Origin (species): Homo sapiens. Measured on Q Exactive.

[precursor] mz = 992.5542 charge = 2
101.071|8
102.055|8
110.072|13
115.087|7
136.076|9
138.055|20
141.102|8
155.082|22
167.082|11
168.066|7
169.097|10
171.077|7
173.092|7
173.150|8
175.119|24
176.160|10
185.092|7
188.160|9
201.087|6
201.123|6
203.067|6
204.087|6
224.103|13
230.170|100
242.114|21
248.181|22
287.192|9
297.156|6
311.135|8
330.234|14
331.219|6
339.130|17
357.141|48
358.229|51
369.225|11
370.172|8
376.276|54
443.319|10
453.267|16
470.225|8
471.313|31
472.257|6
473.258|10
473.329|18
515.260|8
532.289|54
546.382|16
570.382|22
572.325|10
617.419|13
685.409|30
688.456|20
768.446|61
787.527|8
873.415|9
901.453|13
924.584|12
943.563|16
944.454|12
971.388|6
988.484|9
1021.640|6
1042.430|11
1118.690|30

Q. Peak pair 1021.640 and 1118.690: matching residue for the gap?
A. Gap 97.050: proline (P), residue mass 97.053.

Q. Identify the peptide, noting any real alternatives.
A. [TMT6plex]-QIVDT[Phospho]PPHVAAGLK[TMT6plex]
Est. probability: 0.99

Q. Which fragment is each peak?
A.
m/z 230.170: whole tag
m/z 768.446: b_5-H3PO4
m/z 376.276: y_1
m/z 358.229: b_1
m/z 471.313: b_2
m/z 685.409: b_4
m/z 1118.690: y_9
m/z 570.382: b_3
m/z 688.456: y_5
m/z 943.563: precursor-H3PO4^2
m/z 546.382: y_3
m/z 330.234: a_1
m/z 110.072: H immonium
m/z 617.419: y_4
m/z 924.584: y_7
m/z 443.319: a_2
m/z 787.527: y_6
m/z 101.071: Q immonium
m/z 1021.640: y_8

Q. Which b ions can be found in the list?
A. b1, b2, b3 and b4.